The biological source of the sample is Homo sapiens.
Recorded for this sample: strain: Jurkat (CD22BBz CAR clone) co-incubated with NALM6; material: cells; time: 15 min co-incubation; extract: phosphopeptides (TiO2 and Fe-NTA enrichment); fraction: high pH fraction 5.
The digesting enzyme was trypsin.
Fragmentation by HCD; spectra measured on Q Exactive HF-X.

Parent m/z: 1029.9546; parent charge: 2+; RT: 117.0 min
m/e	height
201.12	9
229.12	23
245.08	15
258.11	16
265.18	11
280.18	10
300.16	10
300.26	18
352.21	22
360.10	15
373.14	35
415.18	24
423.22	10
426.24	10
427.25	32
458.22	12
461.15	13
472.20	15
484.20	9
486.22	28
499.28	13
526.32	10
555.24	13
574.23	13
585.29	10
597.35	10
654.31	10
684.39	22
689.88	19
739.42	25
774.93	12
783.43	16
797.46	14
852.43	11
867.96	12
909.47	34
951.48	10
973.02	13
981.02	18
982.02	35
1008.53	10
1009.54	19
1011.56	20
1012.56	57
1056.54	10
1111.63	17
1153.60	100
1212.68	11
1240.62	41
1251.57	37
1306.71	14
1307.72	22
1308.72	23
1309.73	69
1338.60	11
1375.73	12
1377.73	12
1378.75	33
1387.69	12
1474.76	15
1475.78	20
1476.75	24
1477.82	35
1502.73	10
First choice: LTDEDFSPFGS(ph)GGGLFSGGK(+4)
Confidence in the match: very high
Mods: phosphorylation on S11 and a SILAC label on K20
Molecular formula: C88H124[2H]4N21O34P
Error: +1.2 ppm
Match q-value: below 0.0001
Order taken from the database: L1-D5, P8-S11, G12-L15, G18-K20
Matched peaks: {"265.18": "y3", "352.21": "y4", "360.10": "internal DED", "461.15": "internal TDED", "499.28": "y5", "574.23": "b5", "783.43": "y9", "909.47": "y11-H3PO4", "1056.54": "y12-H3PO4", "1153.60": "y13-H3PO4", "1240.62": "y14-H3PO4", "1251.57": "y13", "1338.60": "y14", "1387.69": "y15-H3PO4", "1502.73": "y16-H3PO4"}